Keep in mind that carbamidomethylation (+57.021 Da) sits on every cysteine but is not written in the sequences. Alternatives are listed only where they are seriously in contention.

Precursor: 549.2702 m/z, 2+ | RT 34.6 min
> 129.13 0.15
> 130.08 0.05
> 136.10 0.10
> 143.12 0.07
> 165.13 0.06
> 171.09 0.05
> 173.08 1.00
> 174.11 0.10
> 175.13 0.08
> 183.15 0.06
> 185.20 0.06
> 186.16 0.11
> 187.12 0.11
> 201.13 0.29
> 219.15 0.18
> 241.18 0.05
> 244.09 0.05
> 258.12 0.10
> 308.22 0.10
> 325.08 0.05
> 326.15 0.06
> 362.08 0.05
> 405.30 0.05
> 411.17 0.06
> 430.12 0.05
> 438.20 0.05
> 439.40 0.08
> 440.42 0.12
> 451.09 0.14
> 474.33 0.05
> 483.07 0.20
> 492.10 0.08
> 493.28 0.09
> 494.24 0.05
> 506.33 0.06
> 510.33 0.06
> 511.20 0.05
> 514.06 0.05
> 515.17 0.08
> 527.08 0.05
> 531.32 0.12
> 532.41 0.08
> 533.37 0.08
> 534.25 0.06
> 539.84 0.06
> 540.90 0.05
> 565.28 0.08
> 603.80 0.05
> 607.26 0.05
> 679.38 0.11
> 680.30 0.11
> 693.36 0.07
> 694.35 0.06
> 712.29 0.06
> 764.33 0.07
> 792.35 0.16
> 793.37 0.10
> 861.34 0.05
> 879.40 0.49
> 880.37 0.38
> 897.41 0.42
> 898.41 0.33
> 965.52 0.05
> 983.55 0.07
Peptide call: SLGKFCEGLS (prob. 99%)
Modified residues: only the fixed ones
Elemental formula: C47H76N12O16S
Monoisotopic mass: 1096.5223 Da
Cleavages seen: 6 of 9
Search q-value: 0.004
Precursor neutral mass: 1096.526 Da
Order not fixed by the main ion series: S1-L2, E7-G8, L9-S10
Fragment matches: y_2 +LS (219.15), y_4 +EG (405.30), y_5 +C (565.28), y_6 +F (712.29), y_8 +GK (897.41), b_2 +SL (201.13), b_3 +G (258.12), b_6 +KFC (693.36), b_8 +EG (879.40), b_2-H2O (183.15), b_8-H2O (861.34), a_2 (173.08), b_8^2+ or y_8-H2O^2+ (440.42)

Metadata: Taxonomy: Sus scrofa domesticus. Protein digestion was performed with trypsin. The fragmentation method was HCD. MS2 resolution: low (0.5 m/z tolerance).